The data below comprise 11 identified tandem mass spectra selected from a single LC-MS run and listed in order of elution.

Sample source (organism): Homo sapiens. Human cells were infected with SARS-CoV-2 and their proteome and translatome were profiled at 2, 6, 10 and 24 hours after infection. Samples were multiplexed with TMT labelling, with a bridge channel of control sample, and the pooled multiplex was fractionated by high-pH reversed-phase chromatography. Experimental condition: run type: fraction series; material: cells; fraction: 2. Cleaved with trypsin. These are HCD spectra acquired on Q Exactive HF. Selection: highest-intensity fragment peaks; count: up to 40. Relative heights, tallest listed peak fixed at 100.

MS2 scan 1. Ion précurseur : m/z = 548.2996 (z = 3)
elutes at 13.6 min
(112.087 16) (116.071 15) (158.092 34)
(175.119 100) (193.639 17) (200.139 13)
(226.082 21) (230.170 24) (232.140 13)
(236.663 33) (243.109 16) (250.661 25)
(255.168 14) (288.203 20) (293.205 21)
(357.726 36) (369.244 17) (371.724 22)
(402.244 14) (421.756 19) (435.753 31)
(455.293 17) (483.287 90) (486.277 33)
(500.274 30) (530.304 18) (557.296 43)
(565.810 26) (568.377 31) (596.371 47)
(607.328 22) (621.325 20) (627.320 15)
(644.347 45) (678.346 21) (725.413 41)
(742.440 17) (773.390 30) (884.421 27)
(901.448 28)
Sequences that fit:
* [+229.1629]-RNLEQENQNLR [confident]
Formula: C64[13C]4H116N23[15N]O23 | Precursor error: +1.2 ppm | Neutral mass: 1641.877 Da
Interpreted peaks: 175.119 -> y1 | 288.203 -> y2 | 402.244 -> y3 | 530.304 -> y4 | 644.347 -> y5 | 773.390 -> y6 | 901.448 -> y7 | 193.639 -> b1²⁺ | 250.661 -> b2²⁺ | 742.440 -> b4 | 371.724 -> b4²⁺ | 435.753 -> b5²⁺ | 500.274 -> b6²⁺ | 557.296 -> b7²⁺ | 621.325 -> b8²⁺ | 678.346 -> b9²⁺ | 158.092 -> y1-NH3 | 627.320 -> y5-NH3 | 884.421 -> y7-NH3 | 483.287 -> b2-NH3 | 596.371 -> b3-NH3 | 725.413 -> b4-NH3 | 243.109 -> internal NQ | 112.087 -> imm R-NH3 | 230.170 -> intact tag

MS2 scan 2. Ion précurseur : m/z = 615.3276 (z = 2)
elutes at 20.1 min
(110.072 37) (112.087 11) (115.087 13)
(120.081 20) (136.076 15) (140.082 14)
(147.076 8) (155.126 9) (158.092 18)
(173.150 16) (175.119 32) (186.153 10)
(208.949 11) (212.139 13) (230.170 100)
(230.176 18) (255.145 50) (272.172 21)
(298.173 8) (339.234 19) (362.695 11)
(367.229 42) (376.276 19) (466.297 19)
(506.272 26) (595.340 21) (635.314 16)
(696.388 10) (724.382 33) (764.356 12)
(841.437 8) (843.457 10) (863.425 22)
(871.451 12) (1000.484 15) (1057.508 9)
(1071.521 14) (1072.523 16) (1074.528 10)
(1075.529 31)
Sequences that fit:
* [+229.1629]-HVEEFSPR [confident]
Formula: C52[13C]4H85N14[15N]O16 | Precursor error: +0.3 ppm | Neutral mass: 1228.641 Da
Interpreted peaks: 175.119 -> y1 | 272.172 -> y2 | 506.272 -> y4 | 635.314 -> y5 | 764.356 -> y6 | 863.425 -> y7 | 367.229 -> b1 | 466.297 -> b2 | 595.340 -> b3 | 724.382 -> b4 | 362.695 -> b4²⁺ | 871.451 -> b5 | 158.092 -> y1-NH3 | 255.145 -> y2-NH3 | 339.234 -> a1 | 696.388 -> a4 | 843.457 -> a5 | 110.072 -> imm H | 112.087 -> imm R-NH3 | 120.081 -> imm F | 230.170 -> intact tag

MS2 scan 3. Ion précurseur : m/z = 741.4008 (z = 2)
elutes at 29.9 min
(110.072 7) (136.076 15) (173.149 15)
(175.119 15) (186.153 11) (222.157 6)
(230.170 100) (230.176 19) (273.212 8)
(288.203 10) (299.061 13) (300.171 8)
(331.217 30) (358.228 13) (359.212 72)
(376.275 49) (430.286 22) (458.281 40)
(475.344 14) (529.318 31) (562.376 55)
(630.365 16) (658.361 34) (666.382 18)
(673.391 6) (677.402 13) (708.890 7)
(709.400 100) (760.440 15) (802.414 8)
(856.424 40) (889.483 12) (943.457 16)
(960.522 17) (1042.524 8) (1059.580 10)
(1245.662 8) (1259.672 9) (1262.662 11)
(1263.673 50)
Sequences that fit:
* [+229.1629]-EVAEM[+15.9949]DSVK[+229.1629] [confident]
Formula: C57[13C]8H110N12[15N]2O22S | Precursor error: +1.5 ppm | Neutral mass: 1480.787 Da
Interpreted peaks: 376.275 -> y1 | 475.344 -> y2 | 562.376 -> y3 | 677.402 -> y4 | 359.212 -> b1 | 458.281 -> b2 | 529.318 -> b3 | 658.361 -> b4 | 760.440 -> y5-CH4SO | 889.483 -> y6-CH4SO | 960.522 -> y7-CH4SO | 1059.580 -> y8-CH4SO | 856.424 -> b6-CH4SO | 943.457 -> b7-CH4SO | 1042.524 -> b8-CH4SO | 331.217 -> a1 | 430.286 -> a2 | 630.365 -> a4 | 709.400 -> parent-CH4SO²⁺ | 230.170 -> intact tag

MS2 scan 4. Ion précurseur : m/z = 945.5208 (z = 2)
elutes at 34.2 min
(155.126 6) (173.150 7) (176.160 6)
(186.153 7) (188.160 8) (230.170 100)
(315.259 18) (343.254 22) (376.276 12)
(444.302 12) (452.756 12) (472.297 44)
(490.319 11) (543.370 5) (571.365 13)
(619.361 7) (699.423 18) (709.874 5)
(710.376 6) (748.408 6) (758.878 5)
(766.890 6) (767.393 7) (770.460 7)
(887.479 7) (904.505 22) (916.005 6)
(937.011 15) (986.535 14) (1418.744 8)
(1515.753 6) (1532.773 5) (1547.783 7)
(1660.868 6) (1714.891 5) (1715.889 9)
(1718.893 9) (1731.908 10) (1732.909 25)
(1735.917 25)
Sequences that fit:
* [+229.1629]-LEVQATDREENK[+229.1629] [confident]
Formula: C74[13C]8H138N20[15N]2O28 | Precursor error: +0.6 ppm | Neutral mass: 1889.027 Da
Interpreted peaks: 376.276 -> y1 | 490.319 -> y2 | 619.361 -> y3 | 748.408 -> y4 | 904.505 -> y5 | 1418.744 -> y10 | 709.874 -> y10²⁺ | 1547.783 -> y11 | 343.254 -> b1 | 472.297 -> b2 | 571.365 -> b3 | 699.423 -> b4 | 770.460 -> b5 | 986.535 -> b7 | 887.479 -> y5-NH3 | 315.259 -> a1 | 444.302 -> a2 | 543.370 -> a3 | 937.011 -> parent-NH3²⁺ | 230.170 -> intact tag | 710.376 -> y10²⁺+i

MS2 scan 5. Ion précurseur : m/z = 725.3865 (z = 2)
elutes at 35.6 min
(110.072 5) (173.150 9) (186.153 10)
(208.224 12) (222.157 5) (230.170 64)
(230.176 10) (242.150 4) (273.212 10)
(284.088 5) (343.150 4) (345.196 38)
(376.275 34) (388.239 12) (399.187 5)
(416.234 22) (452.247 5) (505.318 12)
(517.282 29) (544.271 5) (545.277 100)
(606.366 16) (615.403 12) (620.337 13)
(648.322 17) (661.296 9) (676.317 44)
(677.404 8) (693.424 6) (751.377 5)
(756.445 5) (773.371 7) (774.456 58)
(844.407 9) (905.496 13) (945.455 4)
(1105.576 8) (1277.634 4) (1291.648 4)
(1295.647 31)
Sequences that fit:
* [+229.1629]-DAEMPATEK[+229.1629] [confident]
Formula: C56[13C]8H106N12[15N]2O21S | Precursor error: -0.2 ppm | Neutral mass: 1448.758 Da
Interpreted peaks: 376.275 -> y1 | 505.318 -> y2 | 606.366 -> y3 | 677.404 -> y4 | 774.456 -> y5 | 905.496 -> y6 | 1105.576 -> y8 | 345.196 -> b1 | 416.234 -> b2 | 545.277 -> b3 | 676.317 -> b4 | 773.371 -> b5 | 844.407 -> b6 | 945.455 -> b7 | 756.445 -> y5-H2O | 388.239 -> a2 | 517.282 -> a3 | 648.322 -> a4 | 399.187 -> internal PATE | 230.170 -> intact tag

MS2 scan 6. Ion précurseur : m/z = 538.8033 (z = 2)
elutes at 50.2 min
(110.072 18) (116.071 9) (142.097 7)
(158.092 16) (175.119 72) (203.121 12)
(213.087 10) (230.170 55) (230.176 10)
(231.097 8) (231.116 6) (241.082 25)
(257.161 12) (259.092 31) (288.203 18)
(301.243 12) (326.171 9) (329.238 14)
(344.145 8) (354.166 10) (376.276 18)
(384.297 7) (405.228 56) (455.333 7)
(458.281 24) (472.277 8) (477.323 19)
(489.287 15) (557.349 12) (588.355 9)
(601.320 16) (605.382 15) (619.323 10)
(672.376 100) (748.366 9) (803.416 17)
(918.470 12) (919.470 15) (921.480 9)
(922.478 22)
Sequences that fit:
* [+229.1629]-VEVDMVR [confident]
Formula: C43[13C]4H82N11[15N]O14S | Precursor error: +2.0 ppm | Neutral mass: 1075.592 Da
Interpreted peaks: 175.119 -> y1 | 405.228 -> y3 | 619.323 -> y5 | 748.366 -> y6 | 329.238 -> b1 | 458.281 -> b2 | 557.349 -> b3 | 672.376 -> b4 | 803.416 -> b5 | 158.092 -> y1-NH3 | 257.161 -> y2-NH3 | 301.243 -> a1 | 203.121 -> internal MV-CO | 231.116 -> internal MV | 344.145 -> internal EVD | 230.170 -> intact tag

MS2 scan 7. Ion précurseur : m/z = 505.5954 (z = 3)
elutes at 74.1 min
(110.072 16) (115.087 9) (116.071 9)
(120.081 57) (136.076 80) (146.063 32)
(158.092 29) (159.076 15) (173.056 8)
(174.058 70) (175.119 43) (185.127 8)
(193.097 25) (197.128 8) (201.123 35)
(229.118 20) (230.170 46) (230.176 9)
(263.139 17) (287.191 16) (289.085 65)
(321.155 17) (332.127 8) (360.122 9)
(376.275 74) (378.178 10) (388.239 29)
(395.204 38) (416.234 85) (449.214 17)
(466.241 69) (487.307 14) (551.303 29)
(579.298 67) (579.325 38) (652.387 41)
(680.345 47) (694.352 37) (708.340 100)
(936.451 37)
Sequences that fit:
* [+229.1629]-GEYEIDIAGYR [confident]
Formula: C65[13C]4H104N15[15N]O22 | Precursor error: +1.9 ppm | Neutral mass: 1513.764 Da
Interpreted peaks: 175.119 -> y1 | 395.204 -> y3 | 466.241 -> y4 | 579.325 -> y5 | 694.352 -> y6 | 287.191 -> b1 | 416.234 -> b2 | 579.298 -> b3 | 708.340 -> b4 | 936.451 -> b6 | 158.092 -> y1-NH3 | 321.155 -> y2-NH3 | 378.178 -> y3-NH3 | 449.214 -> y4-NH3 | 388.239 -> a2 | 551.303 -> a3 | 680.345 -> a4 | 185.127 -> internal IA | 201.123 -> internal ID-CO | 229.118 -> internal ID | 136.076 -> imm Y | 230.170 -> intact tag

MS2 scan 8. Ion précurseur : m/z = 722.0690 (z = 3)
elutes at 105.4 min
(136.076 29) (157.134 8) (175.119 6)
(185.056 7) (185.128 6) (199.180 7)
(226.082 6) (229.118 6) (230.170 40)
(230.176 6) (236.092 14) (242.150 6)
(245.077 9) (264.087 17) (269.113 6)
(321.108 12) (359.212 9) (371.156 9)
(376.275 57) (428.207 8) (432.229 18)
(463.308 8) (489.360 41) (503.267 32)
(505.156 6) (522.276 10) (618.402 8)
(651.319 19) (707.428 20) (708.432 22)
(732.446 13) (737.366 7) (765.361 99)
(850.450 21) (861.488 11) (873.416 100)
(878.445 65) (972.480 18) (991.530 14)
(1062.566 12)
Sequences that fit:
* [+229.1629]-EYENIIALQENELK[+229.1629] [confident]
Formula: C91[13C]8H160N20[15N]2O31 | Precursor error: +1.1 ppm | Neutral mass: 2163.185 Da
Interpreted peaks: 376.275 -> y1 | 489.360 -> y2 | 618.402 -> y3 | 732.446 -> y4 | 861.488 -> y5 | 359.212 -> b1 | 522.276 -> b2 | 651.319 -> b3 | 765.361 -> b4 | 878.445 -> b5 | 991.530 -> b6 | 1062.566 -> b7 | 737.366 -> a4 | 850.450 -> a5 | 157.134 -> internal IA-CO | 185.128 -> internal IA | 242.150 -> internal LQ | 136.076 -> imm Y | 230.170 -> intact tag

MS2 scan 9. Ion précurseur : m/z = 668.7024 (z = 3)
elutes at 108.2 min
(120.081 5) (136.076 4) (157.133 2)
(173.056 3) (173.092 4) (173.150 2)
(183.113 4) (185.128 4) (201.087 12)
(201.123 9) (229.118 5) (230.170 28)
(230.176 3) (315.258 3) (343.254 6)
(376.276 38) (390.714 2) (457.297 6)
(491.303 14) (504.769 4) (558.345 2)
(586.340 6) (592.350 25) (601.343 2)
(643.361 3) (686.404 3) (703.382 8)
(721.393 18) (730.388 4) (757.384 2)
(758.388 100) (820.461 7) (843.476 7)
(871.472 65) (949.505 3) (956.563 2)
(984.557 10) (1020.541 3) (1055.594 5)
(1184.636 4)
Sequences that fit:
* [+229.1629]-INEGDLIAEVETDK[+229.1629] [confident]
Formula: C81[13C]8H148N18[15N]2O31 | Precursor error: +1.3 ppm | Neutral mass: 2003.085 Da
Interpreted peaks: 376.276 -> y1 | 491.303 -> y2 | 592.350 -> y3 | 721.393 -> y4 | 820.461 -> y5 | 949.505 -> y6 | 1020.541 -> y7 | 343.254 -> b1 | 457.297 -> b2 | 586.340 -> b3 | 643.361 -> b4 | 758.388 -> b5 | 871.472 -> b6 | 984.557 -> b7 | 1055.594 -> b8 | 1184.636 -> b9 | 703.382 -> y4-H2O | 315.258 -> a1 | 558.345 -> a3 | 843.476 -> a6 | 956.563 -> a7 | 157.133 -> internal IA-CO | 173.056 -> internal GD | 173.092 -> internal AE-CO | 185.128 -> internal IA | 201.087 -> internal AE | 201.123 -> internal DL-CO | 229.118 -> internal DL | 230.170 -> intact tag

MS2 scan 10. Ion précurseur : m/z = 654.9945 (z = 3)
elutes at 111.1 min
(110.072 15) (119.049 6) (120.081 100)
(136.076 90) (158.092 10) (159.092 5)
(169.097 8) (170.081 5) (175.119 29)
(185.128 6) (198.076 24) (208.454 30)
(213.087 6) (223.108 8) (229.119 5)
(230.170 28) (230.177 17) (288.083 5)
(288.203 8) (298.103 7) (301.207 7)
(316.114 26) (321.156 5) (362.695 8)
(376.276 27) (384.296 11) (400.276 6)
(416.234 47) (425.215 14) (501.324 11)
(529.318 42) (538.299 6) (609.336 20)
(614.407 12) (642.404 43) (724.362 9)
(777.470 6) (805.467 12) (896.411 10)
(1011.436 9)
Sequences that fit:
* [+229.1629]-ADILYFDGDDAISYR [confident]
Formula: C86[13C]4H132N19[15N]O29 | Precursor error: +2.2 ppm | Neutral mass: 1961.962 Da
Interpreted peaks: 175.119 -> y1 | 425.215 -> y3 | 538.299 -> y4 | 609.336 -> y5 | 724.362 -> y6 | 896.411 -> y8 | 1011.436 -> y9 | 301.207 -> b1 | 416.234 -> b2 | 529.318 -> b3 | 642.404 -> b4 | 805.467 -> b5 | 158.092 -> y1-NH3 | 321.156 -> y2-NH3 | 501.324 -> a3 | 614.407 -> a4 | 777.470 -> a5 | 185.128 -> internal AI | 229.119 -> internal DI | 288.083 -> internal DGD | 120.081 -> imm F | 136.076 -> imm Y | 230.170 -> intact tag

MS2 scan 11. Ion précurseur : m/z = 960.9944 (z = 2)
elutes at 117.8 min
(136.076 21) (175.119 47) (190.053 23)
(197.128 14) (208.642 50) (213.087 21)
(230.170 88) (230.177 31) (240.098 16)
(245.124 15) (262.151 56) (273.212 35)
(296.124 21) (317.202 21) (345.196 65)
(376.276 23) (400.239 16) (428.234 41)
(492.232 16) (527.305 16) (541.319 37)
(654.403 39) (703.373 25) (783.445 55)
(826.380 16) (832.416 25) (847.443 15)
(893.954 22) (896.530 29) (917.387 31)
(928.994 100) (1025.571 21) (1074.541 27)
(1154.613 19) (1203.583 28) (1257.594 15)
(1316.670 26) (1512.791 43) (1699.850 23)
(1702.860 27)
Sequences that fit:
* [+229.1629]-DM[+15.9949]LLELEEQLAESR [confident]
Formula: C78[13C]4H138N19[15N]O30S | Precursor error: +1.5 ppm | Neutral mass: 1919.974 Da
Interpreted peaks: 175.119 -> y1 | 262.151 -> y2 | 703.373 -> y6 | 832.416 -> y7 | 1074.541 -> y9 | 1203.583 -> y10 | 1316.670 -> y11 | 345.196 -> b1 | 492.232 -> b2 | 847.443 -> b5 | 245.124 -> y2-NH3 | 428.234 -> b2-CH4SO | 541.319 -> b3-CH4SO | 654.403 -> b4-CH4SO | 783.445 -> b5-CH4SO | 896.530 -> b6-CH4SO | 1025.571 -> b7-CH4SO | 1154.613 -> b8-CH4SO | 1512.791 -> b11-H2O | 317.202 -> a1 | 928.994 -> parent-CH4SO²⁺ | 230.170 -> intact tag